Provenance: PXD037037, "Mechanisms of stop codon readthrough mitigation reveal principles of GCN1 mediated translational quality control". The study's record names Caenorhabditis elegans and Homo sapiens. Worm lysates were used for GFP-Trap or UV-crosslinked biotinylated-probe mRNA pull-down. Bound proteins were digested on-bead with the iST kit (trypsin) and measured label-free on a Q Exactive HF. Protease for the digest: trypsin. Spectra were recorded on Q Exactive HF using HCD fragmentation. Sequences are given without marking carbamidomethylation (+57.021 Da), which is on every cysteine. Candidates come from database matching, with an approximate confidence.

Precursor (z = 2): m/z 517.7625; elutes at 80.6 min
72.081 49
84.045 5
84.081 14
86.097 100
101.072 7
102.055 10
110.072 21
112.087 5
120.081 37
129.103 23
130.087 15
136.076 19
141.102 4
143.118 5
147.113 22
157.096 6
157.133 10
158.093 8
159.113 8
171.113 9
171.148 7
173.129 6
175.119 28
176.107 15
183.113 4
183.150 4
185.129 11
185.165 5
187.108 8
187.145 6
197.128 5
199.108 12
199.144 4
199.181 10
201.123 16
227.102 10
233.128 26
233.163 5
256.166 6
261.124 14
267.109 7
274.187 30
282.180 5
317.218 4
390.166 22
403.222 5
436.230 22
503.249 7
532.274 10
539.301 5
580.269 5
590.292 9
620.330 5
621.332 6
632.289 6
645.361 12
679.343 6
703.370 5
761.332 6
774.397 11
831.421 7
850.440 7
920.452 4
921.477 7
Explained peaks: 175.119: y1 +R, 274.187: y2 +V, 532.274: y4 +EE, 645.361: y5 +I, 774.397: y6 +E, 436.230: y7++ +P, 261.124: b2 +YP, 390.166: b3 +E, 503.249: b4 +I, 632.289: b5 +E, 761.332: b6 +E, 158.093: y1-NH3, 233.128: a2, 199.108: PE-CO internal, 227.102: PE internal, 72.081: V immonium, 84.045: E-H2O immonium, 86.097: L/I immonium, 102.055: E immonium, 112.087: R-NH3 immonium, 136.076: Y immonium
Proposed peptides: {"YPEIEEVR": "70%", "YEPIEEVR": "5%"}
These differ by one swap of neighbours.
Observed mass: 1033.510 Da